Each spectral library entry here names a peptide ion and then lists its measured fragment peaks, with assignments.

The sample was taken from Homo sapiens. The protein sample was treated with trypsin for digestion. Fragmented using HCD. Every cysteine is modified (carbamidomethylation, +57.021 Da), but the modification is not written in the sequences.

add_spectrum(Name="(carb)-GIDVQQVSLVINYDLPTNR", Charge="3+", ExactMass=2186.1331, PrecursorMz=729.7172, mass_to_charge=np.array([187.107, 212.102, 213.086, 214.118, 228.134, 229.117, 230.113, 239.113, 240.097, 257.124, 282.181, 286.139, 300.194, 324.117, 329.145, 340.161, 341.144, 342.177, 356.192, 358.171, 400.221, 428.212, 455.296, 470.237, 482.279, 487.262, 521.271, 560.242, 581.346, 589.282, 600.345, 657.327, 657.924, 658.356, 684.330, 688.349, 690.371, 691.288, 695.387, 708.960, 709.445, 711.414, 715.371, 725.363, 746.320, 752.393, 783.397, 802.392, 852.418, 859.406, 871.461, 878.433, 881.468, 954.562, 984.520, 988.471, 992.476, 994.513, 1105.561, 1164.706, 1204.633, 1216.567, 1235.677, 1404.748]), intensity=np.array([9, 15, 21, 25, 16, 12, 17, 11, 14, 25, 7, 19, 8, 11, 71, 21, 31, 9, 13, 18, 10, 33, 9, 7, 7, 84, 8, 7, 12, 11, 59, 8, 11, 7, 14, 18, 9, 8, 19, 8, 100, 11, 51, 12, 17, 7, 25, 36, 8, 8, 10, 34, 22, 8, 20, 27, 57, 11, 40, 9, 18, 8, 24, 17]), ion=["int(VS)", "", "", "b2", "int(VQ)", "int(ID)", "", "", "", "int(QQ)", "int(VSL-H2O)", "", "int(VSL)", "", "b3", "", "", "", "int(VQQ)", "", "a4", "b4", "", "y4-NH3", "", "y4", "", "", "", "", "y5", "", "", "", "b6", "", "", "", "", "", "", "", "y6", "", "", "", "b7", "", "b8-H2O", "", "y15-H2O(2+)", "y7", "", "", "", "", "y8", "", "y9", "", "y10", "", "", "y12"])
Chance of being right: 0.99